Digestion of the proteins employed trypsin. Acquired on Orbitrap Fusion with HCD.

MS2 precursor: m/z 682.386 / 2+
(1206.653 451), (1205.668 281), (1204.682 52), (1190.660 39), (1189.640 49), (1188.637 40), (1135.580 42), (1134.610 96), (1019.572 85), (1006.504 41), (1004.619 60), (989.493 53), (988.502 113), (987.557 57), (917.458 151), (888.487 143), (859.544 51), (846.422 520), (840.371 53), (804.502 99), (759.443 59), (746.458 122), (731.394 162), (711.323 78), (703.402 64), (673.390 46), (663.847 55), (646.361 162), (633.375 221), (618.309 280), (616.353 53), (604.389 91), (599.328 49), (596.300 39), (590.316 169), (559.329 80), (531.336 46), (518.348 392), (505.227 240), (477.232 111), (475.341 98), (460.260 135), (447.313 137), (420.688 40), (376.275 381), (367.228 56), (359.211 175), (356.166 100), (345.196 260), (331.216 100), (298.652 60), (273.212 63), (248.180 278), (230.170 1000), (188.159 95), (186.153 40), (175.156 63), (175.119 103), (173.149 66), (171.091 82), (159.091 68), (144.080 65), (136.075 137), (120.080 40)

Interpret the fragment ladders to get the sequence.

Precursor m/z 682.386, charge 2+, neutral mass 1362.757 Da.

y ions in order from the C-terminus, measured from water plus a proton (19.018):
y1 376.275: +357.257 = K(+229.16)
y2 447.313: +71.038 = A
y3 518.348: +71.035 = A
y4 633.375: +115.027 = a mass that would fit D
y5 746.458: +113.083 = L/I
y6 859.544: +113.086 = L/I
y7 1019.572: +160.028 = C(+57.02)
From the last y ion up to MH+: 344.19 = D with the terminal +229.16

b series, N-terminal end first, starting from the mass of a proton (1.007):
b1 345.196: +344.189 = D with the terminal +229.16
b2 505.227: +160.031 = C(+57.02)
b3 618.309: +113.082 = L/I
b4 731.394: +113.085 = L/I
b5 846.422: +115.028 = a mass that would fit D
b6 917.458: +71.036 = A
b7 988.502: +71.044 = A
(MH+ - H2O) less the final b ion: 357.25 = K(+229.16)

These singly charged ions give only part of the sequence: (+229.16)-DC(+57.02)LL<115.028>AAK(+229.16). Mass does not tell L from I, so L stands for either.

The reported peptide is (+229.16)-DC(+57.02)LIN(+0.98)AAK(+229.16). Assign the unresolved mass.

115.028: N(+0.98), 115.027 by calculation
The peptide's calculated mass is 1362.758 Da.

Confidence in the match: 99%
Peak assignments: y(1)+ (376.28) | y(2)+ (447.31) | y(3)+ (518.35) | y(4)+ (633.38) | y(5)+ (746.46) | y(6)+ (859.54) | y(7)+ (1019.57) | b(1)+ (345.20) | b(2)+ (505.23) | b(3)+ (618.31) | b(4)+ (731.39) | b(5)+ (846.42) | b(6)+ (917.46) | b(7)+ (988.50) | y(4)-NH3+ (616.35) | a(2)+ (477.23) | a(3)+ (590.32) | a(4)+ (703.40) | intact tag (230.17)